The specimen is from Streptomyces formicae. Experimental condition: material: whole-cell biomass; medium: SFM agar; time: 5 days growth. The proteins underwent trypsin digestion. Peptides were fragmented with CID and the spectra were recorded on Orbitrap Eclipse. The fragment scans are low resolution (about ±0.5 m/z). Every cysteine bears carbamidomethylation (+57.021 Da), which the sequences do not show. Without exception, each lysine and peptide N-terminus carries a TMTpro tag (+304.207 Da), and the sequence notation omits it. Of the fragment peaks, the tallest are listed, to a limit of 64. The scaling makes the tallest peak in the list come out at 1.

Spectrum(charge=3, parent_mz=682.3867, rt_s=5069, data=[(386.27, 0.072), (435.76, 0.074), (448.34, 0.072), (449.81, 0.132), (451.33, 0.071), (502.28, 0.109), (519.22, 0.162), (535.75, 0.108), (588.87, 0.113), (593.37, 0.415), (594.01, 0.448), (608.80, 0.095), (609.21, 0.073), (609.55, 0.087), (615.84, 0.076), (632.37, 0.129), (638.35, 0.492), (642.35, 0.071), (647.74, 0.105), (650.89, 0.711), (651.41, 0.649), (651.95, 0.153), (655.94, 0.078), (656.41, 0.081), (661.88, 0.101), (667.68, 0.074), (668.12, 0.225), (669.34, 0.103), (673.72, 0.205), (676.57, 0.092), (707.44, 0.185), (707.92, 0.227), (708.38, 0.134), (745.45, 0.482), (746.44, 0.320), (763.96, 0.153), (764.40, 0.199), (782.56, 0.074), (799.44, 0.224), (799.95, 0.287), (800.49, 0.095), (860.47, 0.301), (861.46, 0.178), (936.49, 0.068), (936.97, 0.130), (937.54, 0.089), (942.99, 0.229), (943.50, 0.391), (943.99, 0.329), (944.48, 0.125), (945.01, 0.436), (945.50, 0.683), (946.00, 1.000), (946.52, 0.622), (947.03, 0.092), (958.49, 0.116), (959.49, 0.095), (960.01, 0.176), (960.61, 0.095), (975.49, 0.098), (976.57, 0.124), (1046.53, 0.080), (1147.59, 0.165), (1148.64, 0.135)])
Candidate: RPGALVTADDLIAWSR [firm]
PTMs: only the fixed ones | Chemical formula: C85[13C]7H150N24[15N]2O26 | Monoisotopic mass: 2044.1390 Da | Precursor mass error: -0.4 ppm | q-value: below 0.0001 | Source protein: Long-chain-fatty-acid--CoA ligase (KY5_3519c, A0A291QAL3) | Position in protein: 483-498 | Protein's organism: Streptomyces formicae | Stretches of unproven order: R1-V6, W14-S15
Peaks accounted for: y_3 at 448.34, y_4 at 519.22, y_5 at 632.37, y_6 at 745.45, y_7 at 860.47, y_8 at 975.49, y_9 at 1046.53, y_10 at 1147.59, b_6^2+ at 449.81, b_8^2+ at 535.75, b_9^2+ at 593.37, b_10^2+ at 650.89, b_12^2+ at 763.96, b_13^2+ at 799.95, b_15^2+ at 936.49, y_4-NH3 at 502.28, y_8-NH3 at 958.49, b_5-NH3 at 782.56, parent-H2O^3+ at 676.57, y_7 M+1 at 861.46, y_10 M+1 at 1148.64